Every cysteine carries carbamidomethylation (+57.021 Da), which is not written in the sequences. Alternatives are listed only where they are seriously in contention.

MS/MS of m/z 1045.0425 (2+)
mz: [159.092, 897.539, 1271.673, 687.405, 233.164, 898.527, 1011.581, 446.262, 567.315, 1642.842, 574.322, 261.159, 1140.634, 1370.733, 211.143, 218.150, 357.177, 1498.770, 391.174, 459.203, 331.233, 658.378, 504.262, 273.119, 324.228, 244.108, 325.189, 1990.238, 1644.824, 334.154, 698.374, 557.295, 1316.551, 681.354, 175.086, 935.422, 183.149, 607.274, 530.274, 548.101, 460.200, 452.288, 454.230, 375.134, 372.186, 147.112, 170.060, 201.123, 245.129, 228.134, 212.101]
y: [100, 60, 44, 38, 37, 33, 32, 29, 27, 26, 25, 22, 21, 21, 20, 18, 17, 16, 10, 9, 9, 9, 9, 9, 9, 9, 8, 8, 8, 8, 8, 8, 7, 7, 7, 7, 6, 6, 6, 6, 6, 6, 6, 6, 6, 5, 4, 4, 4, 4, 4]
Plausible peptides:
1. IFWGSGAVMENPILQDIAK (confident)
Elemental formula: C96H149N23O27S
Precursor error: -0.5 ppm
Cleavages seen: 15 of 18
Measured neutral mass: 2088.070 Da
Order not shown by the fragments: I1-F2, G6-A7, P12-I13
Marked peaks: 147.112 y1, 159.092 Imm-W, 183.149 internal PI-CO, 201.123 y2-NH3, 211.143 internal PI, 212.101 internal NP, 218.150 y2, 228.134 internal GAV, 233.164 a2, 244.108 internal WG, 261.159 b2, 273.119 internal GSGA, 324.228 internal PIL, 325.189 internal NPI, 331.233 y3, 334.154 internal FW, 357.177 internal LQD, 375.134 internal MEN, 391.174 internal FWG, 446.262 y4, 452.288 internal PILQ, 454.230 internal ENPI, 504.262 b4, 557.295 y5-NH3, 567.315 internal PILQD, 574.322 y5, 687.405 y6, 897.539 y8, 1011.581 y9, 1140.634 y10, 1271.673 y11, 1370.733 y12, 1498.770 y14, 1642.842 y16

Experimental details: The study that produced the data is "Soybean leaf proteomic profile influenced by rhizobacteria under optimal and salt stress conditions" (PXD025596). Origin (species): Glycine max. Sample conditions: material: leaf; setting: growth chamber, vermiculite; time: 28 days after planting. Cleavage enzyme: trypsin. The data come from Q Exactive HF.